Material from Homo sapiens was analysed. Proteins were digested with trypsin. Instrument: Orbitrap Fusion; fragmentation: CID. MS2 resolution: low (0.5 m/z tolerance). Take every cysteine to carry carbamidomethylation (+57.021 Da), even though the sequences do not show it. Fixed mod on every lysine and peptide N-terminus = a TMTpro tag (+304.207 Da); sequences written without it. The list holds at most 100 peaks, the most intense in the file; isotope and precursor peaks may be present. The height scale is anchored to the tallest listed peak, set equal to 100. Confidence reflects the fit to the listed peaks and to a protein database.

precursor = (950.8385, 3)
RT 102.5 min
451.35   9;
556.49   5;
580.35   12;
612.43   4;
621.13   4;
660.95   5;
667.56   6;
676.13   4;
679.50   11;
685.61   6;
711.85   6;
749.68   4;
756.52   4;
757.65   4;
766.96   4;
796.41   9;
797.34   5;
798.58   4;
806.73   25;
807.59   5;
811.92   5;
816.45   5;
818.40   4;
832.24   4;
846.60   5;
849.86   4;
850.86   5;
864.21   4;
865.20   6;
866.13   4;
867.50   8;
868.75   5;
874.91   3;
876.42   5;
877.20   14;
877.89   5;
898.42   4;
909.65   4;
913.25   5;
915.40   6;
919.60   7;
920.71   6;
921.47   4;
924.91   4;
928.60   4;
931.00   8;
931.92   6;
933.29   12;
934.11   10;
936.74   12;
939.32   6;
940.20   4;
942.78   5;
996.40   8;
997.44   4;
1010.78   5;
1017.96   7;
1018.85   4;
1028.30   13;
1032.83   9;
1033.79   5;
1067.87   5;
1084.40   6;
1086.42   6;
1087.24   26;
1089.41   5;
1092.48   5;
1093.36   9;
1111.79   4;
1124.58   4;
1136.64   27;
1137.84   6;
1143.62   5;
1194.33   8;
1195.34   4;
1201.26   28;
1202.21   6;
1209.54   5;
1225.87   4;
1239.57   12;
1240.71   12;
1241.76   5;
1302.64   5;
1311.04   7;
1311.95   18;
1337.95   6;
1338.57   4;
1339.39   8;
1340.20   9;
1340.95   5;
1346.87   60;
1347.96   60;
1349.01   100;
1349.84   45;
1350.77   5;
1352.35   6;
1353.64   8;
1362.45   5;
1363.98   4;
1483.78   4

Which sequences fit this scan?
1. CTTEAEQDIEEEKVEK [very strong]

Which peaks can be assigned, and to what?
m/z 451.35: y1
m/z 580.35: y2
m/z 679.50: y3
m/z 796.41: b4
m/z 797.34: b4 isotope
m/z 806.73: y8(2+)
m/z 867.50: b5
m/z 996.40: b6
m/z 997.44: b6 isotope
m/z 1028.30: y12(2+)
m/z 1111.79: y4
m/z 1124.58: b7
m/z 1239.57: b8
m/z 1240.71: y5
m/z 1241.76: y5 isotope

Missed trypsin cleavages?
The missed-cleavage count is 1, with no cut after K13.

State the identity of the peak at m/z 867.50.
You are looking at b5 at m/z 867.50, which corresponds to the first 5 residues (CTTEA), charge 1+.